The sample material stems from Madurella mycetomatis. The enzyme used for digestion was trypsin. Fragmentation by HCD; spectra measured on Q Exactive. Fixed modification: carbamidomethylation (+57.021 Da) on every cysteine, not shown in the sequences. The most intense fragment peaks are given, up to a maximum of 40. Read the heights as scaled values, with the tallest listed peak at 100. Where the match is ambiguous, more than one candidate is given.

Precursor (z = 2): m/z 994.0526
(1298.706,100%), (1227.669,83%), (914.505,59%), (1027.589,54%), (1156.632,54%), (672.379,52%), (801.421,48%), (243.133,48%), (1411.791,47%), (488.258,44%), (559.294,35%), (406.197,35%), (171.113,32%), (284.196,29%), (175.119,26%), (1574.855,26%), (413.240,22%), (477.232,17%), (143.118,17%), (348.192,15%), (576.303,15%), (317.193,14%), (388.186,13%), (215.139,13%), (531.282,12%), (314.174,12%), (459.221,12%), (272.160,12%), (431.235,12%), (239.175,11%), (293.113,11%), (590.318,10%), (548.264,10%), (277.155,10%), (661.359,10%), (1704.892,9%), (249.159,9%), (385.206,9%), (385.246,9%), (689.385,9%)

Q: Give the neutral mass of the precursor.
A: 1986.091 Da. Working: subtract the proton mass 1.00728 from the m/z, then multiply by 2.

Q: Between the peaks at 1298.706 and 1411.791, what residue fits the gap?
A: Difference 113.085, in line with leucine or isoleucine (L/I) (residue mass 113.084).

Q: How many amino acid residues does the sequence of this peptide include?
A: 19 residues long.

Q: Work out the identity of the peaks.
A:
* 175.119 = y1
* 317.193 = y3
* 431.235 = y4
* 488.258 = y5
* 559.294 = y6
* 672.379 = y7
* 801.421 = y8
* 914.505 = y9
* 1027.589 = y10
* 1156.632 = y11
* 1227.669 = y12
* 1298.706 = y13
* 1411.791 = y14
* 1574.855 = y15
* 171.113 = b2
* 284.196 = b3
* 413.240 = b4
* 576.303 = b5
* 689.385 = b6
* 143.118 = a2
* 385.246 = a4
* 215.139 = LE-CO internal
* 243.133 = LE internal
* 249.159 = YL-CO internal
* 277.155 = YL internal
* 293.113 = EY internal
* 348.192 = YLA internal
* 385.206 = LAAE internal
* 388.186 = LEY-H2O internal
* 406.197 = LEY internal
* 477.232 = EYLA internal

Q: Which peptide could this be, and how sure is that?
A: AVLEYLAAEILELAGNAAR
Estimated probability: 90%

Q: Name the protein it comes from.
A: Histone H2A (MMYC01_207310, A0A175VTM6), residues 56 to 74.

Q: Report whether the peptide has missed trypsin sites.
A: No, none.

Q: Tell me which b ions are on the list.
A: b2, b3, b4, b5 and b6.

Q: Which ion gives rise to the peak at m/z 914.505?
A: m/z 914.505: y9, the last 9 residues (LELAGNAAR), charge 1+.